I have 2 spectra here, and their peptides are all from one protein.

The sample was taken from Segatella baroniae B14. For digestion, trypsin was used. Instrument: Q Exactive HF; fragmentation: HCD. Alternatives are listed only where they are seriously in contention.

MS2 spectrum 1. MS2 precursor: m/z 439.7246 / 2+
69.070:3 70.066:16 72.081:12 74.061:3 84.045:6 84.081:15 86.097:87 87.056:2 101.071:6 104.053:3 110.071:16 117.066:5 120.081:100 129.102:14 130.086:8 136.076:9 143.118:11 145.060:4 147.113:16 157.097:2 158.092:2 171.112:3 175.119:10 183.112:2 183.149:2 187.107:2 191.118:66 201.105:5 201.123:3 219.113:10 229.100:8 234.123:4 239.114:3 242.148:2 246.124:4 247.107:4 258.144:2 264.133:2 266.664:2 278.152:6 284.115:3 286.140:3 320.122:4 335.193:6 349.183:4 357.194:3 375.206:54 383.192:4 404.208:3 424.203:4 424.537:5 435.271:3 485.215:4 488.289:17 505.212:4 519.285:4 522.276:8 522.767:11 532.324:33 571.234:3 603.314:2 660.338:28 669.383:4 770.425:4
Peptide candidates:
1) AFGDIPMK [very strong, 99%]
Peak identities:
69.070 3 unknown
70.066 16 immonium P
72.081 12 unknown
74.061 3 unknown
84.045 6 unknown
84.081 15 immonium K-NH3
86.097 87 immonium L/I
87.056 2 unknown
101.071 6 unknown
104.053 3 immonium M
110.071 16 unknown
117.066 5 unknown
120.081 100 immonium F
129.102 14 y1-H2O+
130.086 8 y1-NH3+
136.076 9 unknown
143.118 11 unknown
145.060 4 unknown
147.113 16 y1+
157.097 2 unknown
158.092 2 unknown
171.112 3 unknown
175.119 10 unknown
183.112 2 unknown
183.149 2 unknown
187.107 2 unknown
191.118 66 a2+
201.105 5 b2-H2O+
201.123 3 unknown
219.113 10 b2+
229.100 8 internal-PM
234.123 4 unknown
239.114 3 unknown
242.148 2 unknown
246.124 4 unknown
247.107 4 unknown
258.144 2 unknown
264.133 2 unknown
266.664 2 unknown
278.152 6 y2+
284.115 3 unknown
286.140 3 internal-GDI
320.122 4 internal-FGD
335.193 6 unknown
349.183 4 unknown
357.194 3 y3-H2O+
375.206 54 y3+
383.192 4 internal-GDIP
404.208 3 y7++
424.203 4 unknown
424.537 5 unknown
435.271 3 unknown
485.215 4 unknown
488.289 17 y4+
505.212 4 unknown
519.285 4 unknown
522.276 8 unknown
522.767 11 unknown
532.324 33 unknown
571.234 3 unknown
603.314 2 y5+
660.338 28 y6+
669.383 4 unknown
770.425 4 unknown

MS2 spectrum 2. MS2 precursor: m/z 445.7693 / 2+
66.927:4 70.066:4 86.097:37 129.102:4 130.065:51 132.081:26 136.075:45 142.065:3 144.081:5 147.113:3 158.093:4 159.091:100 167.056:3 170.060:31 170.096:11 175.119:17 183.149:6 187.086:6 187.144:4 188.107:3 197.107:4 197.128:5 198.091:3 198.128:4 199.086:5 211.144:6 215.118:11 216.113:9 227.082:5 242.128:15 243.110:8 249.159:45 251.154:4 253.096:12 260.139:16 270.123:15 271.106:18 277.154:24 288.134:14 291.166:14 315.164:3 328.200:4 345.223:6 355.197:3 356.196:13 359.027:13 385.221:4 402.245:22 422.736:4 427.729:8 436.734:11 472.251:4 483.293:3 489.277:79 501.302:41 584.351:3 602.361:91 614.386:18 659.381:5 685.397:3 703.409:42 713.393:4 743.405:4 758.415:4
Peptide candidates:
1) YLIPIGSK [strong, 95%]
Peak identities:
66.927 4 unknown
70.066 4 immonium P
86.097 37 immonium L/I
129.102 4 y1-H2O+
130.065 51 unknown
132.081 26 unknown
136.075 45 immonium Y
142.065 3 unknown
144.081 5 unknown
147.113 3 y1+
158.093 4 unknown
159.091 100 unknown
167.056 3 unknown
170.060 31 unknown
170.096 11 unknown
175.119 17 unknown
183.149 6 unknown
187.086 6 unknown
187.144 4 unknown
188.107 3 unknown
197.107 4 unknown
197.128 5 unknown
198.091 3 unknown
198.128 4 unknown
199.086 5 unknown
211.144 6 unknown
215.118 11 unknown
216.113 9 unknown
227.082 5 unknown
242.128 15 unknown
243.110 8 unknown
249.159 45 a2+
251.154 4 y5++
253.096 12 unknown
260.139 16 unknown
270.123 15 unknown
271.106 18 unknown
277.154 24 b2+
288.134 14 unknown
291.166 14 y3+
315.164 3 unknown
328.200 4 unknown
345.223 6 unknown
355.197 3 internal-PIGS
356.196 13 unknown
359.027 13 unknown
385.221 4 unknown
402.245 22 unknown
422.736 4 unknown
427.729 8 unknown
436.734 11 unknown
472.251 4 unknown
483.293 3 y5-H2O+
489.277 79 unknown
501.302 41 y5+
584.351 3 unknown
602.361 91 unknown
614.386 18 y6+
659.381 5 unknown
685.397 3 unknown
703.409 42 unknown
713.393 4 unknown
743.405 4 unknown
758.415 4 unknown
Likely also present: WTLSGGLR [z=2] - y1+ 175.119, b2+ 288.134, y3+ 345.223, y4+ 402.245, y5+ 489.277, y6+ 602.361, y7+ 703.409

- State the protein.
  Putative RagB/SusD domain protein (PBR_0605, D8DZJ9).

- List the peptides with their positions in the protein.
  AFGDIPMK (158-165), YLIPIGSK (642-649).

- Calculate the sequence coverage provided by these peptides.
  The peptides cover 16 of the 666 residues, i.e. 2%.